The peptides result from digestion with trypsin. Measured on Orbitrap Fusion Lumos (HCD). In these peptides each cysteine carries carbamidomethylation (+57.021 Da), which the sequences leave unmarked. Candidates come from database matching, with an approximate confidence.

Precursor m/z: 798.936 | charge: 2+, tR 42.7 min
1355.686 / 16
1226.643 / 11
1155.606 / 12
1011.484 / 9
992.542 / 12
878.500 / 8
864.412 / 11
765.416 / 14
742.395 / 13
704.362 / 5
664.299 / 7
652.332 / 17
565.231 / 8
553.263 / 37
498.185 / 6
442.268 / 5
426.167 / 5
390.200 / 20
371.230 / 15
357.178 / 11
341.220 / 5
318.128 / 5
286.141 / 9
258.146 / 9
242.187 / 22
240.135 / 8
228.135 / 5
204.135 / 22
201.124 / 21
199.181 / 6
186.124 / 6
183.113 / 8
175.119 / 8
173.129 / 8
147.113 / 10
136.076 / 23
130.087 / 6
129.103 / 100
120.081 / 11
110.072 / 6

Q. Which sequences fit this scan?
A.
1. LKEAYNLLVYGEGK - 99%

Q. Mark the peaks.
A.
- 129.103: y1-H2O
- 553.263: y5
- 136.076: imm. Y
- 242.187: b2
- 204.135: y2
- 390.200: y4
- 652.332: y6
- 1355.686: y12
- 371.230: b3
- 765.416: y7
- 742.395: y13++
- 992.542: y9
- 1155.606: y10
- 1226.643: y11
- 147.113: y1
- 258.146: internal KE
- 240.135: internal KE-H2O
- 878.500: y8
- 130.087: y1-NH3
- 186.124: y2-H2O
- 442.268: b4
- 228.135: internal NL
- 341.220: internal NLL
Likely also present: EVGDDAFTVVCEEK, 2+, precursor 799.36. Ions: b3 286.141, y4 565.231, y5 664.299, y7 864.412, y8 1011.484